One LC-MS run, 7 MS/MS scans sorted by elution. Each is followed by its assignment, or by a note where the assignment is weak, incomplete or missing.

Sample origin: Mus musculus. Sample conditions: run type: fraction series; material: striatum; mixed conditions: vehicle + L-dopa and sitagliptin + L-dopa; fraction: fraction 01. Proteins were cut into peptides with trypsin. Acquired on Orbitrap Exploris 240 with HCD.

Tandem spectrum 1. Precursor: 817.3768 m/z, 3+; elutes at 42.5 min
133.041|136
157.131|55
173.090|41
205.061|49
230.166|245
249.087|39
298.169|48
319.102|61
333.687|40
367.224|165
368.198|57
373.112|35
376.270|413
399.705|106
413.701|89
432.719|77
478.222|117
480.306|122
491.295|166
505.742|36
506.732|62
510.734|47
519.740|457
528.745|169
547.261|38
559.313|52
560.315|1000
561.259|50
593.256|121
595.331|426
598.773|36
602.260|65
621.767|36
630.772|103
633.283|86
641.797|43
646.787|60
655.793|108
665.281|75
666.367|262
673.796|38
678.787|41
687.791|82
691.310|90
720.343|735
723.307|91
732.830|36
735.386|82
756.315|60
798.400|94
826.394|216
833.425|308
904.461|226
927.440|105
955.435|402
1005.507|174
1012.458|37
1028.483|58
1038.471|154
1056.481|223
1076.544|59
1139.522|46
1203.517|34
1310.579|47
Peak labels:
376.270: y1
491.295: y2
560.315: y3
720.343: y4
833.425: y5
904.461: y6
1005.507: y7
1076.544: y8
367.224: b1
480.306: b2
595.331: b3
298.169: b3^2
666.367: b4
333.687: b4^2
826.394: b5
413.701: b5^2
955.435: b6
478.222: b6^2
1056.481: b7
528.745: b7^2
1203.517: b8
602.260: b8^2
630.772: b9^2
687.791: b10^2
723.307: b11^2
1038.471: b7-H2O
519.740: b7-H2O^2
1139.522: b8-CH4SO
593.256: b8-H2O^2
621.767: b9-H2O^2
1310.579: b10-CH4SO
678.787: b10-H2O^2
798.400: a5
927.440: a6
1028.483: a7
173.090: int(AT)
205.061: int(M[Oxidation]G)
249.087: int(TM[Oxidation])
319.102: int(M[Oxidation]GN)
133.041: Imm-C(cam)
230.166: cleaved tag
Matches:
#1 [TMT6plex]-HLDAC[Carbamidomethyl]ETM[Oxidation]GNATAIC[Carbamidomethyl]S[Dehydrated]DK[TMT6plex], highly likely
Modifications: a TMT 6/10/11-plex tag on the N-terminus, carbamidomethylation on C5, oxidation on M8, carbamidomethylation on C15, dehydration on S16 and a TMT 6/10/11-plex tag on K18; Precursor error: -14.5 ppm; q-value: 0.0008

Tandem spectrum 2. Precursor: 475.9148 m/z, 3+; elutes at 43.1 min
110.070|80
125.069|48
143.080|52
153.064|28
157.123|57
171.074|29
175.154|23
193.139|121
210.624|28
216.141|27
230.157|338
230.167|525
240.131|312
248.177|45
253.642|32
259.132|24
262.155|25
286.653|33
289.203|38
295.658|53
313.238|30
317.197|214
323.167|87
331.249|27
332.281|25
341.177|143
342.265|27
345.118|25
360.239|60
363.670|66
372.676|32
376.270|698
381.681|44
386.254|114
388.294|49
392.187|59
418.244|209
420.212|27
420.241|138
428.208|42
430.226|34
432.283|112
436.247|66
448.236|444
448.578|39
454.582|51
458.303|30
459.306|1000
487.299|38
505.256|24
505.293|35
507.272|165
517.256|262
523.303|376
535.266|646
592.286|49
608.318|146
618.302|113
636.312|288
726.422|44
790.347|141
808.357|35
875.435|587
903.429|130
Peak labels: no assignments
Matches: unassigned

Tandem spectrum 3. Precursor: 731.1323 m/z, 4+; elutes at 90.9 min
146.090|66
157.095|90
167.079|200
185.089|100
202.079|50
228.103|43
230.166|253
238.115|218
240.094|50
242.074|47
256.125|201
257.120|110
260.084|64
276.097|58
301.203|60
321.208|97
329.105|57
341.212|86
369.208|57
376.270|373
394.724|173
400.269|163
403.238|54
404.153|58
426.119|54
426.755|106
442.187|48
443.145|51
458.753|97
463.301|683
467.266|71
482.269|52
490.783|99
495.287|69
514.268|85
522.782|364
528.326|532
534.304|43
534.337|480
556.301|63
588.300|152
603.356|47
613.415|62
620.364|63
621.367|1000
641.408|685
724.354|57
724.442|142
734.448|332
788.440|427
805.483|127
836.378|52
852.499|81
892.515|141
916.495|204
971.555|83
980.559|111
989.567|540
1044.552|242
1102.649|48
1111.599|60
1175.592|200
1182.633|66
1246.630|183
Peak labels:
376.270: y1
463.301: y2
534.337: y3
621.367: y4
734.448: y5
805.483: y6
892.515: y7
989.567: y8
495.287: y8^2
1102.649: y9
301.203: b1
400.269: b2
528.326: b3
641.408: b4
788.440: b5
916.495: b6
1044.552: b7
1175.592: b8
1246.630: b9
603.356: y4-H2O
971.555: y8-H2O
724.442: b5-CH4SO
852.499: b6-CH4SO
980.559: b7-CH4SO
1111.599: b8-CH4SO
1182.633: b9-CH4SO
613.415: a4
157.095: int(PS-CO)
167.079: int(PS-H2O)
185.089: int(PS)
202.079: int(NS)
238.115: int(PSA-H2O)
242.074: int(SN[Deamidated]G-H2O)
256.125: int(PSA)
257.120: int(QQ)
260.084: int(SN[Deamidated]G)
276.097: int(M[Oxidation]Q)
341.212: int(VQL)
369.208: int(LPSA)
404.153: int(M[Oxidation]QQ)
230.166: cleaved tag
Matches:
#1 [TMT6plex]-AVQLM[Oxidation]QQMANSN[Deamidated]GSILPSALSASK[TMT6plex], highly likely
Modifications: a TMT 6/10/11-plex tag on the N-terminus, oxidation on M5, deamidation on N12 and a TMT 6/10/11-plex tag on K24; Precursor error: -13.8 ppm

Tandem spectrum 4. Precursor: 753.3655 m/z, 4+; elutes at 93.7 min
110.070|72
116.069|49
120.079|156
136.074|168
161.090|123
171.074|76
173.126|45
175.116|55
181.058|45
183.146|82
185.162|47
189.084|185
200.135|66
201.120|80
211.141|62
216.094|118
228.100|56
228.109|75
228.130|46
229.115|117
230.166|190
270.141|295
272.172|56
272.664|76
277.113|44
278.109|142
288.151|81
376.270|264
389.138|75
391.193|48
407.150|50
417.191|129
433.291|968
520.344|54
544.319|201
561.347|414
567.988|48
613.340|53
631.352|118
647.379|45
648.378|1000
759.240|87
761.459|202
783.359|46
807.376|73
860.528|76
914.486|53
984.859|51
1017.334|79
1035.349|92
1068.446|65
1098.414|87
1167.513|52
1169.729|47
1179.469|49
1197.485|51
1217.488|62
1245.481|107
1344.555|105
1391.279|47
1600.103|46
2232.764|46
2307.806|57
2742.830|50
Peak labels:
376.270: y1
433.291: y2
561.347: y3
648.378: y4
761.459: y5
860.528: y6
1169.729: y9
189.084: b2
288.151: b3
417.191: b4
807.376: b7
544.319: y3-NH3
272.664: y3-NH3^2
631.352: y4-NH3
171.074: b2-H2O
270.141: b3-H2O
161.090: a2
173.126: int(TV-CO)
183.146: int(PL-CO)
200.135: int(NI-CO)
201.120: int(TV)
211.141: int(PL)
216.094: int(SQ)
228.130: int(NI)
229.115: int(VE)
277.113: int(FE)
278.109: int(YN)
389.138: int(EYN-H2O)
391.193: int(YNI)
407.150: int(EYN)
110.070: Imm-H
120.079: Imm-F
136.074: Imm-Y
230.166: cleaved tag
Matches:
#1 STVEYNIFEGMEC[Carbamidomethyl]HGSPLVVISQGK[TMT6plex], highly likely
Modifications: carbamidomethylation on C13 and a TMT 6/10/11-plex tag on K25; Precursor error: -14.9 ppm; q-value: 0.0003

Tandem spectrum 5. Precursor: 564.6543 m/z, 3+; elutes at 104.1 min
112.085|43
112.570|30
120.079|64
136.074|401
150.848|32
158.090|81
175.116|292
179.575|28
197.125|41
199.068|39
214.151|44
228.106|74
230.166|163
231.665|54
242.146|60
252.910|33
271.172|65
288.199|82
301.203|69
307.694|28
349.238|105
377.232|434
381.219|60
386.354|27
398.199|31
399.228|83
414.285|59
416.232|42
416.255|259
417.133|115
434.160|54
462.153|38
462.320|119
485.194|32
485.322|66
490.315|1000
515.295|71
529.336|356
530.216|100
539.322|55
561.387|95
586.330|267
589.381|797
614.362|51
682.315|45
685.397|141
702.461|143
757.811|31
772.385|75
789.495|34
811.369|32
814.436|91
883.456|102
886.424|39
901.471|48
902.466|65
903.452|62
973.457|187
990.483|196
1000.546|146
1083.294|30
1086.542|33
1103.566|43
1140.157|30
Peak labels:
175.116: y1
288.199: y2
416.255: y3
529.336: y4
903.452: y7
990.483: y8
1103.566: y9
377.232: b1
490.315: b2
589.381: b3
702.461: b4
789.495: b5
1000.546: b7
158.090: y1-NH3
271.172: y2-NH3
399.228: y3-NH3
772.385: y6-NH3
886.424: y7-NH3
973.457: y8-NH3
1086.542: y9-NH3
349.238: a1
462.320: a2
561.387: a3
214.151: int(LQ-CO)
242.146: int(LQ)
462.153: int(SNN[Ammonia-loss]Y)
112.085: Imm-R-NH3
120.079: Imm-F
136.074: Imm-Y
230.166: cleaved tag
Matches:
#1 [TMT6plex]-FIVLSNN[Ammonia-loss]YLQIR, more likely than not

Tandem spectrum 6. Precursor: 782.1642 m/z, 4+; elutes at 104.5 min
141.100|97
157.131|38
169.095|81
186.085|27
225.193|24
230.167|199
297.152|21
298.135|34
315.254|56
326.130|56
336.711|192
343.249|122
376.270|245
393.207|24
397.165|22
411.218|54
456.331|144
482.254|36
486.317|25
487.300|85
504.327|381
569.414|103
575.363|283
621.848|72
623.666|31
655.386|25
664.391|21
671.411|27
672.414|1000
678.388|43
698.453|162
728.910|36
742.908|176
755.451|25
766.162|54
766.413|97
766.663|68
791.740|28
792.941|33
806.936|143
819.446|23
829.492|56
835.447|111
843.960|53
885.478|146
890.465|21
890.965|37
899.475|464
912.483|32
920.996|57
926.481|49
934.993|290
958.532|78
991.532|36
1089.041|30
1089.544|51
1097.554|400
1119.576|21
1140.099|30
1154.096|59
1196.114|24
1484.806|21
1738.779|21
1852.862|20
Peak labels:
376.270: y1
504.327: y2
575.363: y3
672.414: y4
336.711: y4^2
819.446: y5
343.249: b1
456.331: b2
569.414: b3
698.453: b4
829.492: b5
958.532: b6
621.848: b8^2
678.388: b9^2
1484.806: b10
742.908: b10^2
806.936: b11^2
835.447: b12^2
899.475: b13^2
934.993: b14^2
991.532: b15^2
1097.554: b17^2
1154.096: b18^2
486.317: y2-H2O
487.300: y2-NH3
655.386: y4-NH3
755.451: y5-CH4SO
890.465: b13-H2O^2
890.965: b13-NH3^2
926.481: b14-NH3^2
1089.041: b17-NH3^2
315.254: a1
766.162: parent-CH4SO^4
141.100: int(PA-CO)
169.095: int(PA)
186.085: int(QG)
297.152: int(PAQ)
326.130: int(IDD[Dehydrated])
397.165: int(AIDD[Dehydrated])
230.167: cleaved tag
766.413: parent-CH4SO^4 M+1
766.663: parent-CH4SO^4 M+2
1089.544: b17-NH3^2 M+1
Matches:
#1 [TMT6plex]-LLIEMEQRLEQGQAIDD[Dehydrated]LM[Oxidation]PAQK[TMT6plex], about even
#2 [TMT6plex]-LLIEMEQRLEQGQAID[Dehydrated]DLM[Oxidation]PAQK[TMT6plex], about even
Same sequence; the site is what is uncertain.

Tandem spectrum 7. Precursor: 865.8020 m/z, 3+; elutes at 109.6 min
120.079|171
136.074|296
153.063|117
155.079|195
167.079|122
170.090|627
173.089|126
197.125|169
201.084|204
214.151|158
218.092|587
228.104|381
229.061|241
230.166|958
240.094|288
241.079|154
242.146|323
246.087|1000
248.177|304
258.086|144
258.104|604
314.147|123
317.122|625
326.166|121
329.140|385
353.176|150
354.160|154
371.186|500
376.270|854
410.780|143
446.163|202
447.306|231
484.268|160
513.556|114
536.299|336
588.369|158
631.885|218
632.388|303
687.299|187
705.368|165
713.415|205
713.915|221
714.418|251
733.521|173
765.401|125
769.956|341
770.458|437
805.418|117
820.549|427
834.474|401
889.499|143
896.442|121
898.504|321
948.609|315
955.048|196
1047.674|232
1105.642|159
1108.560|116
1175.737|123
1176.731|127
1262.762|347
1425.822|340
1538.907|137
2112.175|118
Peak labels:
376.270: y1
733.521: y2
820.549: y3
410.780: y3^2
948.609: y4
1047.674: y5
1175.737: y6
588.369: y6^2
1262.762: y7
631.885: y7^2
1425.822: y8
713.415: y8^2
1538.907: y9
769.956: y9^2
834.474: y10^2
898.504: y11^2
955.048: y12^2
246.087: b2
317.122: b3
446.163: b4
687.299: b6
889.499: y11-H2O^2
229.061: b2-NH3
218.092: a2
173.089: int(AE-CO)
201.084: int(AE)
214.151: int(QI-CO)
240.094: int(EQ-H2O)
242.146: int(QI)
258.104: int(EQ)
329.140: int(AEQ)
353.176: int(EQI-H2O)
371.186: int(EQI)
484.268: int(EQII)
136.074: Imm-Y
230.166: cleaved tag
632.388: y7^2 M+1
713.915: y8^2 M+1
714.418: y8^2 M+2
770.458: y9^2 M+1
1176.731: y6 M+1
Matches:
#1 NMAEQIIQEIYSQVQSK[TMT6plex]K[TMT6plex], almost certain
Modifications: a TMT 6/10/11-plex tag on K17 and a TMT 6/10/11-plex tag on K18; Precursor error: -11.6 ppm; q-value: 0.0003